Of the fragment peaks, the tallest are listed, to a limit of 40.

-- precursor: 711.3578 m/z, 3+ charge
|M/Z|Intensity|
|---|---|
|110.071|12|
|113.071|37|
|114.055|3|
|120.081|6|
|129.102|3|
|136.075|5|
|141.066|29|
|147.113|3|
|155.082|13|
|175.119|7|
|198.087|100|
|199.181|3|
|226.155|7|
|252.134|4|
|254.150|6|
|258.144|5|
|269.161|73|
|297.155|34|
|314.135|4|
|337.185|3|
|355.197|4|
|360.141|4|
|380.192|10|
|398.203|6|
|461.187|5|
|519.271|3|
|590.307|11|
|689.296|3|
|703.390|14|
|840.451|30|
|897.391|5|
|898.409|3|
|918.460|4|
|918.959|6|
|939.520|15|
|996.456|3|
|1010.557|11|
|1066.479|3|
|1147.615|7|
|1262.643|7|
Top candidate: [Carbamyl]-PGVTTEEIDHAVHLAC[Carbamidomethyl]IAR (high)
Elemental formula: C90H146N28O30S | Theoretical neutral mass: 2131.0480 Da | Explained intensity: 84% | Protein: Methionine aminopeptidase 1 (METAP1, P53582) | Species: Homo sapiens | Order not fixed by the main ion series: T5-I8, C16-A18
Peak labels: 175.119 (y1); 519.271 (y4); 590.307 (y5); 703.390 (y6); 840.451 (y7); 939.520 (y8); 1010.557 (y9); 1147.615 (y10); 1262.643 (y11); 918.460 (y16++); 141.066 (b1); 198.087 (b2); 297.155 (b3); 398.203 (b4); 380.192 (b4-H2O); 113.071 (a1); 269.161 (a3); 258.144 (internal-GVT); 360.141 (internal-TEE); 461.187 (internal-TTEE); 110.071 (immonium H); 918.959 (y16++ iso1)

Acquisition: The sample was obtained from Homo sapiens. Recorded for this sample: clinical group: histologically normal; time: adult; material: monocytes; extract: basic reversed-phase peptide fractionation; method: basic reversed-phase fractionation, LTQ Orbitrap Velos; fraction: 08. Protease: trypsin. Fragmentation by HCD.